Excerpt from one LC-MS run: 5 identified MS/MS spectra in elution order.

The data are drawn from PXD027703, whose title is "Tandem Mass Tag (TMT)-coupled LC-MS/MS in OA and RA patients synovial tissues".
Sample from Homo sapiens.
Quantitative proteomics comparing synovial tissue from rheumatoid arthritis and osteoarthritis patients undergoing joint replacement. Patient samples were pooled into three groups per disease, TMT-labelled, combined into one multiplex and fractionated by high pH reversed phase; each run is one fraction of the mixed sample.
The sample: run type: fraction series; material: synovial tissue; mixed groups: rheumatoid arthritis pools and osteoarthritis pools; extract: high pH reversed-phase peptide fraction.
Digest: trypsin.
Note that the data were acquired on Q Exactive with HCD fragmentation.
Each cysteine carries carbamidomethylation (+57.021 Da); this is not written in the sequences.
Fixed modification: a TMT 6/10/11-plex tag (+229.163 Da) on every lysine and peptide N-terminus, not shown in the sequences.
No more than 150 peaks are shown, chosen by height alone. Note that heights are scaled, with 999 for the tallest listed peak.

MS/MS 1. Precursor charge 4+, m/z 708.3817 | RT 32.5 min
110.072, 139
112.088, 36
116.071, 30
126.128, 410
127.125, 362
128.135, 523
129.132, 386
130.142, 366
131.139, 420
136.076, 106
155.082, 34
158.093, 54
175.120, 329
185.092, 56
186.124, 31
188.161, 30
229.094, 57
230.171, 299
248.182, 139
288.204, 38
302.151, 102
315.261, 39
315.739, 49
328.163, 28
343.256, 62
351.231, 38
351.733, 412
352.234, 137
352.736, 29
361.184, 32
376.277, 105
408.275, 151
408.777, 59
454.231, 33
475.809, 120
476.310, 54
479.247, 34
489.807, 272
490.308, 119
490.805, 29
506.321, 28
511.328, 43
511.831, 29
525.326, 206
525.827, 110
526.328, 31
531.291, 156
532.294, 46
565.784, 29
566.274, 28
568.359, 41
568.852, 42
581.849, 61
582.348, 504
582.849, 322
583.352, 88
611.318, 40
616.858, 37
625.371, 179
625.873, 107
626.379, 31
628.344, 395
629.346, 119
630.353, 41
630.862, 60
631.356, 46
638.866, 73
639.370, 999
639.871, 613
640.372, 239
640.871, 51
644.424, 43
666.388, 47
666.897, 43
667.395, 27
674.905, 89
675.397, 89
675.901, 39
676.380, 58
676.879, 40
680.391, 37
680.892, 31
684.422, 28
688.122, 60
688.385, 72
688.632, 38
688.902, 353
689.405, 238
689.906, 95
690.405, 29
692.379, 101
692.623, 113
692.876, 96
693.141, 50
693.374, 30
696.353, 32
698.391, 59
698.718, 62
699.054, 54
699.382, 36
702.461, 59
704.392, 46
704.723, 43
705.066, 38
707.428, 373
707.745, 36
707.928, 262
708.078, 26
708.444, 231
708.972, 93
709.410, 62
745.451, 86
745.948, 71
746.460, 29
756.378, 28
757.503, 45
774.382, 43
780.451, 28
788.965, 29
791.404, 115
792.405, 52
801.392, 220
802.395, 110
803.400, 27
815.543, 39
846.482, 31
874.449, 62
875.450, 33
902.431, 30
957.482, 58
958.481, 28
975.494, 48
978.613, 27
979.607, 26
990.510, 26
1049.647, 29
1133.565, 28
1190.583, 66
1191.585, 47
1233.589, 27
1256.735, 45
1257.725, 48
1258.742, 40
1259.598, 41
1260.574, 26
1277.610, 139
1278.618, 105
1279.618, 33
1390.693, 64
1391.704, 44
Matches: {"KDLYANNVLSGGTTM(+15.99)YPGIADR": 0.99}
Matched intensity: 65%
Fragment annotation: 175.12 y1, 361.18 y3, 531.29 y5, 628.34 y6, 791.40 y7, 702.46 b2, 351.73 b2++, 815.54 b3, 408.28 b3++, 978.61 b4, 489.81 b4++, 1049.65 b5, 525.33 b5++, 582.35 b6++, 639.37 b7++, 688.90 b8++, 745.45 b9++, 788.97 b10++, 158.09 y1-NH3, 611.32 y6-NH3, 774.38 y7-NH3, 874.45 y8-CH4SO, 975.49 y9-CH4SO, 1133.57 y11-CH4SO, 1190.58 y12-CH4SO, 630.86 b7-NH3++, 680.39 b8-NH3++, 780.45 b10-NH3++, 692.38 precursor-CH4SO++++, 155.08 internal PG, 229.09 internal NN, 328.16 internal NNV, 454.23 internal PGIAD, 112.09 imm R-NH3, 136.08 imm Y, 230.17 whole tag, 126.13 reporter ion, 127.13 reporter ion, 128.14 reporter ion, 129.13 reporter ion, 130.14 reporter ion, 131.14 reporter ion, 352.23 b2++ iso1, 352.74 b2++ iso2, 408.78 b3++ iso1, 490.31 b4++ iso1, 490.81 b4++ iso2, 525.83 b5++ iso1, 526.33 b5++ iso2, 532.29 y5 iso1, 582.85 b6++ iso1, 583.35 b6++ iso2, 629.35 y6 iso1, 630.35 y6 iso2, 639.87 b7++ iso1, 640.37 b7++ iso2, 640.87 b7++ iso3, 680.89 b8-NH3++ iso1, 689.41 b8++ iso1, 689.91 b8++ iso2, 690.41 b8++ iso3, 745.95 b9++ iso1, 792.41 y7 iso1, 875.45 y8-CH4SO iso1, 1191.59 y12-CH4SO iso1

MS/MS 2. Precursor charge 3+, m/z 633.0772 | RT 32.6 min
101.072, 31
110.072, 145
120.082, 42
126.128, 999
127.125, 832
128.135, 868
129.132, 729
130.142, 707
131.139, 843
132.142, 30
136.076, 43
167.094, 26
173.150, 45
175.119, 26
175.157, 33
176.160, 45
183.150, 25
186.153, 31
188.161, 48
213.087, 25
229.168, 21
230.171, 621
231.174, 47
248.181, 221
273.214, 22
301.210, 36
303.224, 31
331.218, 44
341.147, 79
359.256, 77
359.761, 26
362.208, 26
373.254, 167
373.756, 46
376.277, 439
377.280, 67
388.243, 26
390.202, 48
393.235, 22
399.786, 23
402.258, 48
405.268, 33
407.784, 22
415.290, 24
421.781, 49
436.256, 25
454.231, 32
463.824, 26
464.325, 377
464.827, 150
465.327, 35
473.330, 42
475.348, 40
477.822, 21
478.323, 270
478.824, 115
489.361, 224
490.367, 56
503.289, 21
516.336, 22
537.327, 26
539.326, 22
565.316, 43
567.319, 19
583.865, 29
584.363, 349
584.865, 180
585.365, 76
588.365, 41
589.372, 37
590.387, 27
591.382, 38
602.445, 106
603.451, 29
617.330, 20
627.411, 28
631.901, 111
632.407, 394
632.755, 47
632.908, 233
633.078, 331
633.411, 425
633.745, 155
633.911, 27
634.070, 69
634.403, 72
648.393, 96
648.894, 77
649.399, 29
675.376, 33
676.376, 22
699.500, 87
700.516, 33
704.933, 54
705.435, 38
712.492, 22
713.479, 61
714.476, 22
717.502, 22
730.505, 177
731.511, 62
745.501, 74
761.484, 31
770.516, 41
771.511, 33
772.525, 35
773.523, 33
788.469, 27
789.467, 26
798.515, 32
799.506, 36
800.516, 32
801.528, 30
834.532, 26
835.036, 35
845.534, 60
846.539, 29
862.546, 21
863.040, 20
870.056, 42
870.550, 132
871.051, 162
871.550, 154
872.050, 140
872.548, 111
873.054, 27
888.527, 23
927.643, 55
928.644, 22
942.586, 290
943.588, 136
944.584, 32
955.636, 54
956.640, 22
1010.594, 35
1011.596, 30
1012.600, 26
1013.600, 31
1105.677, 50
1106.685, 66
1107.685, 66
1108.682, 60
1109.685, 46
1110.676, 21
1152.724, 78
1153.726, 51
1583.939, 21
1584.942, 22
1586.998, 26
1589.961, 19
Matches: {"TGKPIPDQLLK": 0.99}
Matched intensity: 68%
Fragment annotation: 376.28 y1, 489.36 y2, 602.45 y3, 730.51 y4, 845.53 y5, 942.59 y6, 1152.72 y8, 331.22 b1, 388.24 b2, 745.50 b3, 373.25 b3++, 421.78 b4++, 955.64 b5, 478.32 b5++, 584.36 b7++, 648.39 b8++, 704.93 b9++, 761.48 b10++, 712.49 y4-H2O, 713.48 y4-NH3, 303.22 a1, 717.50 a3, 927.64 a5, 633.08 precursor+++, 213.09 internal PD, 341.15 internal PDQ, 415.29 internal GK, 454.23 internal IPDQ, 567.32 internal PDQLL, 101.07 imm Q, 230.17 whole tag, 126.13 reporter ion, 127.13 reporter ion, 128.14 reporter ion, 129.13 reporter ion, 130.14 reporter ion, 131.14 reporter ion, 132.14 reporter ion iso1, 231.17 whole tag iso1, 373.76 b3++ iso1, 377.28 y1 iso1, 478.82 b5++ iso1, 490.37 y2 iso1, 584.87 b7++ iso1, 585.37 b7++ iso2, 603.45 y3 iso1, 633.41 precursor+++ iso1, 633.75 precursor+++ iso2, 648.89 b8++ iso1, 649.40 b8++ iso2, 705.44 b9++ iso1, 731.51 y4 iso1, 846.54 y5 iso1, 928.64 a5 iso1, 943.59 y6 iso1, 944.58 y6 iso2, 956.64 b5 iso1, 1153.73 y8 iso1

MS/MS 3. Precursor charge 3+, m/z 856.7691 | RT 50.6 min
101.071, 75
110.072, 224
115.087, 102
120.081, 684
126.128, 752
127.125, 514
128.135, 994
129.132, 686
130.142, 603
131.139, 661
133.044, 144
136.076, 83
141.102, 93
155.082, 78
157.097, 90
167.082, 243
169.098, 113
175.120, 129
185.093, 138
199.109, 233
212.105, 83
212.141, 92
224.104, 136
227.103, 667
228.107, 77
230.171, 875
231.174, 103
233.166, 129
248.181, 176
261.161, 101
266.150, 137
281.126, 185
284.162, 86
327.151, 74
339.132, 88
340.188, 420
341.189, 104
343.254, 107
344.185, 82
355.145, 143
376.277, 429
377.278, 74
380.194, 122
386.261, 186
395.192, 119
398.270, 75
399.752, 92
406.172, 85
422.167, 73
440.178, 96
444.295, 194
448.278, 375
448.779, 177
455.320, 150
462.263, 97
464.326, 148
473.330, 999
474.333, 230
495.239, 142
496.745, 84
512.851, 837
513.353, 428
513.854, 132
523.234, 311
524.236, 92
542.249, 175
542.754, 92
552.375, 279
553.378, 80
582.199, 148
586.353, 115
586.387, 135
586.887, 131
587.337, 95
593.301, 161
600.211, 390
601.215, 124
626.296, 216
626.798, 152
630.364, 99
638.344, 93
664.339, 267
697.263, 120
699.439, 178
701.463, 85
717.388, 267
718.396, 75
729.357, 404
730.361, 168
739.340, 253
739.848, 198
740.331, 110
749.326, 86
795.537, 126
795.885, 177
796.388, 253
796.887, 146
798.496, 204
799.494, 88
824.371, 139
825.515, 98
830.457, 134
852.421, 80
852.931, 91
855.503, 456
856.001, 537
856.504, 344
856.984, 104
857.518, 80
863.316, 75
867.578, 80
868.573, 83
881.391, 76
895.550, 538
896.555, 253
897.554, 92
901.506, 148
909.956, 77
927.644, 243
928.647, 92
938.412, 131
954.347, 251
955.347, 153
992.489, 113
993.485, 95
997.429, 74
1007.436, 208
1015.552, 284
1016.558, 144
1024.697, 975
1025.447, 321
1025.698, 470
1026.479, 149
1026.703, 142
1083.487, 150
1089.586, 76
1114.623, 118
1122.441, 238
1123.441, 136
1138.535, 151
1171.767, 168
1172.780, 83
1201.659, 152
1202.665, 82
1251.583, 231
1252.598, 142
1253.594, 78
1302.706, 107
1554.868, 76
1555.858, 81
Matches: {"TMMACGGSIQTSVNALSADVLGR": 0.99}
Matched intensity: 28%
Fragment annotation: 175.12 y1, 444.30 y4, 630.36 y6, 717.39 y7, 901.51 y9, 1015.55 y10, 1114.62 y11, 1201.66 y12, 1302.71 y13, 462.26 b2, 593.30 b3, 664.34 b4, 824.37 b5, 881.39 b6, 938.41 b7, 1025.45 b8, 1138.54 b9, 1007.44 b8-H2O, 101.07 imm Q, 133.04 imm C(cam), 230.17 whole tag, 126.13 reporter ion, 127.13 reporter ion, 128.14 reporter ion, 129.13 reporter ion, 130.14 reporter ion, 131.14 reporter ion, 231.17 whole tag iso1, 718.40 y7 iso1, 1016.56 y10 iso1, 1202.67 y12 iso1

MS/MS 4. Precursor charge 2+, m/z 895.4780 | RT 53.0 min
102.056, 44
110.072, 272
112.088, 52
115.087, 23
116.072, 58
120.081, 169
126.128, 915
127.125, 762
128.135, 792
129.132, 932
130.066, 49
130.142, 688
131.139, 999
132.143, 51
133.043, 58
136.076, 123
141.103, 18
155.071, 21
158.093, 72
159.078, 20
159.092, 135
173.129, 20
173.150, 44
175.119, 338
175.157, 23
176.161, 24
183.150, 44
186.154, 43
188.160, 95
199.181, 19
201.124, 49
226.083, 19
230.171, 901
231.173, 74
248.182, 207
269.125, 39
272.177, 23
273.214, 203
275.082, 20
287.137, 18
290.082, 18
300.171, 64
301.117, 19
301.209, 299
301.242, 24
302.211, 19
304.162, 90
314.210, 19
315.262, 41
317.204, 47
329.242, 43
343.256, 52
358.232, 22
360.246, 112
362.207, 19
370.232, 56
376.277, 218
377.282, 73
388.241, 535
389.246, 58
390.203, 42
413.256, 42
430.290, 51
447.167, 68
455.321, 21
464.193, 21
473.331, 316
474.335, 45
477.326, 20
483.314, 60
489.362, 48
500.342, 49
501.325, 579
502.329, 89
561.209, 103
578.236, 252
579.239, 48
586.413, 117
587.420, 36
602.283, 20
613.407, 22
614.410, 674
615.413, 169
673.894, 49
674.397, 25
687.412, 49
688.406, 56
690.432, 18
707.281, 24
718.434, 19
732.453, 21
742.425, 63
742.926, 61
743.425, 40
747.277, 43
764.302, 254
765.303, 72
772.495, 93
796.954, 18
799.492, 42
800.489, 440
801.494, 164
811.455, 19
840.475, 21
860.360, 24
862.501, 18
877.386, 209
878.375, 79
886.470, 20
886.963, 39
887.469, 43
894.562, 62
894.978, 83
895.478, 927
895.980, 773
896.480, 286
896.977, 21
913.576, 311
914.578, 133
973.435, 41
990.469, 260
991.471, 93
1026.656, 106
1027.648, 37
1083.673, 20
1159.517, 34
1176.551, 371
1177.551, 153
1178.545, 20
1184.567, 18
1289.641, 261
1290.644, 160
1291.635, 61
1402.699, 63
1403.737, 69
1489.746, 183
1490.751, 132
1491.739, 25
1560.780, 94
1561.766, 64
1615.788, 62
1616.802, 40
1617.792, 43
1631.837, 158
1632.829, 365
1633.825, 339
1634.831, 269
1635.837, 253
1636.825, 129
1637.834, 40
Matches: {"ASILWLIGENCER": 0.99}
Matched intensity: 77%
Fragment annotation: 175.12 y1, 304.16 y2, 464.19 y3, 578.24 y4, 707.28 y5, 764.30 y6, 877.39 y7, 990.47 y8, 1176.55 y9, 1289.64 y10, 1489.75 y12, 301.21 b1, 388.24 b2, 501.33 b3, 614.41 b4, 800.49 b5, 913.58 b6, 1026.66 b7, 1083.67 b8, 158.09 y1-NH3, 287.14 y2-NH3, 447.17 y3-NH3, 561.21 y4-NH3, 747.28 y6-NH3, 860.36 y7-NH3, 973.44 y8-NH3, 1159.52 y9-NH3, 370.23 b2-H2O, 483.31 b3-H2O, 273.21 a1, 360.25 a2, 473.33 a3, 586.41 a4, 772.50 a5, 886.47 precursor-H2O++, 886.96 precursor-NH3++, 895.48 precursor++, 173.13 internal SI-CO, 201.12 internal SI, 272.18 internal LW-CO, 275.08 internal NC, 290.08 internal CE, 300.17 internal LW, 301.12 internal GEN, 314.21 internal SIL, 413.26 internal ILW, 102.06 imm E, 112.09 imm R-NH3, 133.04 imm C(cam), 159.09 imm W, 230.17 whole tag, 126.13 reporter ion, 127.13 reporter ion, 128.14 reporter ion, 129.13 reporter ion, 130.14 reporter ion, 131.14 reporter ion, 132.14 reporter ion iso1, 231.17 whole tag iso1, 302.21 b1 iso1, 389.25 b2 iso1, 474.34 a3 iso1, 502.33 b3 iso1, 579.24 y4 iso1, 587.42 a4 iso1, 615.41 b4 iso1, 765.30 y6 iso1, 801.49 b5 iso1, 887.47 precursor-NH3++ iso1, 895.98 precursor++ iso1, 896.48 precursor++ iso2, 896.98 precursor++ iso3, 914.58 b6 iso1, 991.47 y8 iso1, 1177.55 y9 iso1, 1178.55 y9 iso2, 1290.64 y10 iso1, 1490.75 y12 iso1

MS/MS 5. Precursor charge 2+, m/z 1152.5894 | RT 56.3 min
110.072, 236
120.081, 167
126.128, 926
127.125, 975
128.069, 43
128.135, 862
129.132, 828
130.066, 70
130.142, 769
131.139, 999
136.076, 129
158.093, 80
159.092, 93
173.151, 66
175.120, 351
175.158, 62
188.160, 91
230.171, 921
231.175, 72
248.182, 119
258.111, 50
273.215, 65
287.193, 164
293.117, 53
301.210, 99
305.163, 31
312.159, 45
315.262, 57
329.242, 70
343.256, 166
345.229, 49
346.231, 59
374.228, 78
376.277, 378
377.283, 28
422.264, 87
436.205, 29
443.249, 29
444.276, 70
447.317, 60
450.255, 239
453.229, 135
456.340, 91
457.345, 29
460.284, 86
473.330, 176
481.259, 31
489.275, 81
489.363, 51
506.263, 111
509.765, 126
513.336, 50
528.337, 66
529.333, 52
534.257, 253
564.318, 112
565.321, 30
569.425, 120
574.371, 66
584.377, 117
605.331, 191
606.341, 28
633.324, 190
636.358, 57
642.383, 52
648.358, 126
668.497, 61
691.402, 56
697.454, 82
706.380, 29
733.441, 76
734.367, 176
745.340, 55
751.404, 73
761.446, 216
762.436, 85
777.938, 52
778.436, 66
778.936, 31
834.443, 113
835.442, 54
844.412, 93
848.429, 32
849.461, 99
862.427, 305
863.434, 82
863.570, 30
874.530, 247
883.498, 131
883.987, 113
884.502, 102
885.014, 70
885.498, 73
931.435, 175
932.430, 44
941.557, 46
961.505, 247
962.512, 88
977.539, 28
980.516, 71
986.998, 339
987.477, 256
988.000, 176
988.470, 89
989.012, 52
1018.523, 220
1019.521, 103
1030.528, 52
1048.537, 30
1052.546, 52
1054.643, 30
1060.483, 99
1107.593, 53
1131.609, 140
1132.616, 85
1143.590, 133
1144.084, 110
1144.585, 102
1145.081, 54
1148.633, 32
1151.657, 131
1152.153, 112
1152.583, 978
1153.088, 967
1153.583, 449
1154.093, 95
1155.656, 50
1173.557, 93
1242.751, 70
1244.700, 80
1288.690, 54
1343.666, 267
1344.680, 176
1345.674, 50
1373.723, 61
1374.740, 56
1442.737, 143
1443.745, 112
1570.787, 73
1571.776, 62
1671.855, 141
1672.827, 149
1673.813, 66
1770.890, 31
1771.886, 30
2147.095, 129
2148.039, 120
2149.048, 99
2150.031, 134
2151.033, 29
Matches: {"GSCVTQVGLLESVYEMFR": 0.99}
Matched intensity: 63%
Fragment annotation: 175.12 y1, 453.23 y3, 745.34 y5, 844.41 y6, 931.44 y7, 1060.48 y8, 1173.56 y9, 1343.67 y11, 1442.74 y12, 1570.79 y13, 1671.86 y14, 1770.89 y15, 287.19 b1, 374.23 b2, 534.26 b3, 633.32 b4, 734.37 b5, 862.43 b6, 961.51 b7, 1018.52 b8, 1131.61 b9, 1244.70 b10, 1373.72 b11, 158.09 y1-NH3, 305.16 y2-NH3, 436.21 y3-NH3, 346.23 a2, 506.26 a3, 605.33 a4, 706.38 a5, 1143.59 precursor-H2O++, 1152.58 precursor++, 443.25 internal LLES, 120.08 imm F, 136.08 imm Y, 230.17 whole tag, 126.13 reporter ion, 127.13 reporter ion, 128.14 reporter ion, 129.13 reporter ion, 130.14 reporter ion, 131.14 reporter ion, 231.18 whole tag iso1, 863.43 b6 iso1, 962.51 b7 iso1, 1019.52 b8 iso1, 1132.62 b9 iso1, 1144.08 precursor-H2O++ iso1, 1144.59 precursor-H2O++ iso2, 1145.08 precursor-H2O++ iso3, 1153.09 precursor++ iso1, 1153.58 precursor++ iso2, 1154.09 precursor++ iso3, 1344.68 y11 iso1, 1345.67 y11 iso2, 1443.75 y12 iso1, 1771.89 y15 iso1